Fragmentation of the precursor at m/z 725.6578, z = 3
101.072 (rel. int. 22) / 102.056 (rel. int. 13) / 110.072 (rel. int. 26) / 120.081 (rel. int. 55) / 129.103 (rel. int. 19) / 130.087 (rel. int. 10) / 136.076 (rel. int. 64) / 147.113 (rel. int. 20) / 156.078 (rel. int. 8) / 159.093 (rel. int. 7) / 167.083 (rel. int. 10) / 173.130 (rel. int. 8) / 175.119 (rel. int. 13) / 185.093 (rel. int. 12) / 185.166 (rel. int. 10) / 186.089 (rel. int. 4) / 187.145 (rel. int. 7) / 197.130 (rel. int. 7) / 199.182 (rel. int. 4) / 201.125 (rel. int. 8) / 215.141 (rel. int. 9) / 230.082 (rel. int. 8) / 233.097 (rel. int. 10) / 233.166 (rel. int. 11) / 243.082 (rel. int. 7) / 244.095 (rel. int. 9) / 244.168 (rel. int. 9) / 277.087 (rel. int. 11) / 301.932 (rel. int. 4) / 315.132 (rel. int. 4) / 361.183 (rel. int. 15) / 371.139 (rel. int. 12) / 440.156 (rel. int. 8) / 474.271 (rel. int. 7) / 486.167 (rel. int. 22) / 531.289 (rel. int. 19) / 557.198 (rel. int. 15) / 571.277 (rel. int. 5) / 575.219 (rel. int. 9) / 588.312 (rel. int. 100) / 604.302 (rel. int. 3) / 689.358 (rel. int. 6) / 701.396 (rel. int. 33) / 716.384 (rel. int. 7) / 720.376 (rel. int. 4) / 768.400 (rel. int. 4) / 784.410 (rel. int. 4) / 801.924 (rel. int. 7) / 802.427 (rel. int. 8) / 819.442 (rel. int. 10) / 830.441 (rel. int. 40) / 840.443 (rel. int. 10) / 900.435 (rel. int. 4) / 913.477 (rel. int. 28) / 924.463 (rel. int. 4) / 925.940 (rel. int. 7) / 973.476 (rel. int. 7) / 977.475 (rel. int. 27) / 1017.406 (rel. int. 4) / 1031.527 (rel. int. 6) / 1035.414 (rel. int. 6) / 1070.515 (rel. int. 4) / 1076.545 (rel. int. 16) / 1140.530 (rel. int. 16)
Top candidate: EMQDAFQNAYM[+15.9949]ELGGLGER
Certainty: 99%
Lower-ranked matches: -
PTMs: oxidation on M11 | Molecular formula: C91H139N25O33S2 | Calculated mass: 2173.9409 Da | Error: +4.9 ppm | Explained intensity: 66% | Backbone bonds with an ion: 10 of 18 | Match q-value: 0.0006 | Protein's organism: Mus musculus | Order not fixed by the main ion series: E1-A5, F6-A9, G17-E18
Ions assigned:
| m/z | ion |
|---|---|
| 101.072 | Imm-Q |
| 102.056 | a1 |
| 120.081 | Imm-F |
| 136.076 | Imm-Y |
| 175.119 | y1 |
| 186.089 | int NA |
| 233.097 | a2 |
| 243.082 | b2-H2O |
| 244.095 | int QD |
| 277.087 | int M[+15.9949]E |
| 315.132 | int QDA |
| 361.183 | y3 |
| 371.139 | b3-H2O |
| 474.271 | y4 |
| 486.167 | b4-H2O |
| 531.289 | y5 |
| 557.198 | b5-H2O |
| 571.277 | y6-NH3 |
| 575.219 | b5 |
| 588.312 | y6 |
| 701.396 | y7 |
| 830.441 | y8 |
| 913.477 | y9-CH4SO |
| 977.475 | y9 |
| 1017.406 | b9-H2O |
| 1035.414 | b9 |
| 1076.545 | y10-CH4SO |
| 1140.530 | y10 |

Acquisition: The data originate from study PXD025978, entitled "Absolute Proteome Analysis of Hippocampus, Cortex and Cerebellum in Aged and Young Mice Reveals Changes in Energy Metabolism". Source organism: Mus musculus. Sample conditions: strain: C57BL/10J; extract: SDS lysate, MED FASP LysC and trypsin digest. The sample was digested using trypsin. Tandem mass spectra were obtained on Q Exactive HF by means of HCD fragmentation.